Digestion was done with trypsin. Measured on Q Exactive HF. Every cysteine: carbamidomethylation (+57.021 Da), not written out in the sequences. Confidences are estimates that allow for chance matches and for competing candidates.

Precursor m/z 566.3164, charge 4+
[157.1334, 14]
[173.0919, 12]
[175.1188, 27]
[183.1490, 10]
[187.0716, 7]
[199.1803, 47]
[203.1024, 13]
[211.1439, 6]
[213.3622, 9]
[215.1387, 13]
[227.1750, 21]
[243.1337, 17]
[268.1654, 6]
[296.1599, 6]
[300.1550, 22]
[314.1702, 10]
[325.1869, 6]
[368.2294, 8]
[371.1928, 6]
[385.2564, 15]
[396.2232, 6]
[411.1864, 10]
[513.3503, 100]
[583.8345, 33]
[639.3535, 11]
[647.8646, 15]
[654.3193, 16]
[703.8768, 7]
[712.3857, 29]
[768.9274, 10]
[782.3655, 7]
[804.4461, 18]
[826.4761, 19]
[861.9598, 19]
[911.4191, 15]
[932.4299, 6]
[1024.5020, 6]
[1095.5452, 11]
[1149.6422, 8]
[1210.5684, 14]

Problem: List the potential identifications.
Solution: LLEAIDAIEQPSRPTDKPLR
How sure: 0.99
Other possibilities: nothing close

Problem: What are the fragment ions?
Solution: 175.12 y1; 183.15 internal-PL-CO; 187.07 internal-DA; 199.18 a2; 211.14 internal-PL; 215.14 internal-LE-CO; 227.18 b2; 243.13 internal-LE; 296.16 internal-LEA-H2O; 300.16 internal-AID; 314.17 internal-LEA; 368.23 y3-NH3; 371.19 internal-IEQ; 385.26 y3; 513.35 y4; 583.83 y10^2; 639.35 y11-NH3^2; 647.86 y11^2; 654.32 internal-PSRPTD; 703.88 y12-NH3^2; 712.39 y12^2; 768.93 y13^2; 804.45 y14^2; 826.48 y7; 861.96 y15^2; 1149.64 y10-NH3

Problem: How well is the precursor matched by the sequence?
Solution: The m/z calculates to 566.3168, so the error is -0.6 ppm.